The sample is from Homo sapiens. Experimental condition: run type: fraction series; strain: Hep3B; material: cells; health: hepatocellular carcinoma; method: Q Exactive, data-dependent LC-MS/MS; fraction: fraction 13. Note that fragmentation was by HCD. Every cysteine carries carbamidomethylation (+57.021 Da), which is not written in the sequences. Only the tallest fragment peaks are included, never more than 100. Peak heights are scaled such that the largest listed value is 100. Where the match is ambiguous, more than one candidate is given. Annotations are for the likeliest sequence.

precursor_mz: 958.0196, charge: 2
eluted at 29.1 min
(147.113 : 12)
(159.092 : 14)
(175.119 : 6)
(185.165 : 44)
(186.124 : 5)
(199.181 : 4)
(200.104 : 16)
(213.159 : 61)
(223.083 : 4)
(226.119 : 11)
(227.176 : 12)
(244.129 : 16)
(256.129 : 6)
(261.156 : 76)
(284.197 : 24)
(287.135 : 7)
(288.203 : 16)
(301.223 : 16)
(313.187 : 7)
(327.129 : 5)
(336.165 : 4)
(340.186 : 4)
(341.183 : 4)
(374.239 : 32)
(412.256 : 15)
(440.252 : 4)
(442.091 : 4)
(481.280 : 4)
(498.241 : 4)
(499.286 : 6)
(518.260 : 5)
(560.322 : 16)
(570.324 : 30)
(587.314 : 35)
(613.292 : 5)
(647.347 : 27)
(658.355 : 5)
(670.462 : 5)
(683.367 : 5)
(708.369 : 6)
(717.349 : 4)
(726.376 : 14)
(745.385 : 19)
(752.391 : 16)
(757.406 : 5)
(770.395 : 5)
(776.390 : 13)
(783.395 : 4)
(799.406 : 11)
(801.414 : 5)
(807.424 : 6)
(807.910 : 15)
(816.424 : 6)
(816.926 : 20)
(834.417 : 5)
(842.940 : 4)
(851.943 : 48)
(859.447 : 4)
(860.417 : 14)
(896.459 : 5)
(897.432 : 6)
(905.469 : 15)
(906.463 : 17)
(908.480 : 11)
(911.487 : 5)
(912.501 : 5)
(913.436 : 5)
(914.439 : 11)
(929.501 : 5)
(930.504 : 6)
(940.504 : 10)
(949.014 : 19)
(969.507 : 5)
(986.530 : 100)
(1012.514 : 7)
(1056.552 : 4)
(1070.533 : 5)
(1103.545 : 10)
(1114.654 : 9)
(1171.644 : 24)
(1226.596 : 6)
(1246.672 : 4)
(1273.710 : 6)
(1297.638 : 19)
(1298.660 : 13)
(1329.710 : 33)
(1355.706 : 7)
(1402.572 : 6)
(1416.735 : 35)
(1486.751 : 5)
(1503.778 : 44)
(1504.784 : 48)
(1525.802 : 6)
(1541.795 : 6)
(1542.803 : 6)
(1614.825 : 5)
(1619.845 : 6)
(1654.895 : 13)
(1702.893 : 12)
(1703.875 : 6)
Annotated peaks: 147.113 = y1+ +K, 261.156 = y2+ +N, 374.239 = y3+ +I, 560.322 = y4+ +W, 647.347 = y5+ +S, 776.390 = y6+ +E, 986.530 = y8+ +PL, 1171.644 = y10+ +GK, 1329.710 = y12+ +GT, 1416.735 = y13+ +S, 1503.778 = y14+ +S, 752.391 = y14++, 816.424 = y15++ +Q, 1702.893 = y16+ +A, 851.943 = y16++, 908.480 = y17++ +L, 213.159 = b2+ +VL, 284.197 = b3+ +A, 412.256 = b4+ +Q, 499.286 = b5+ +S, 801.414 = b9+, 929.501 = b10+ +K, 570.324 = b12++ +PL, 1355.706 = b14+ +ES, 1541.795 = b15+ +W, 1654.895 = b16+ +I, 244.129 = y2-NH3+, 969.507 = y8-NH3+, 1486.751 = y14-NH3+, 1614.825 = y15-NH3+, 807.424 = y15-H2O++, 807.910 = y15-NH3++, 842.940 = y16-H2O++, 481.280 = b5-H2O+, 726.376 = b8-H2O+, 783.395 = b9-H2O+, 911.487 = b10-H2O+, 185.165 = a2+, 949.014 = prec-H2O++, 186.124 = internal-GK, 200.104 = internal-AQ, 287.135 = internal-AQS, 313.187 = internal-LAQ, 340.186 = internal-PLE, 159.092 = Imm-W, 1504.784 = y14+ 13C, 1542.803 = b15+ 13C
Hits:
* VLAQSSGTGKPLESWINK (confidence 99%)
PTMs: none | Molecular formula: C85H139N23O27 | Theoretical neutral mass: 1914.0211 Da | Explained intensity: 68% | Bonds covered: 15 of 17 | Protein match: mRNA-decapping enzyme 1B (DCP1B, Q8IZD4) | Protein's organism: Homo sapiens | Order not shown by the fragments: G7-T8, P11-L12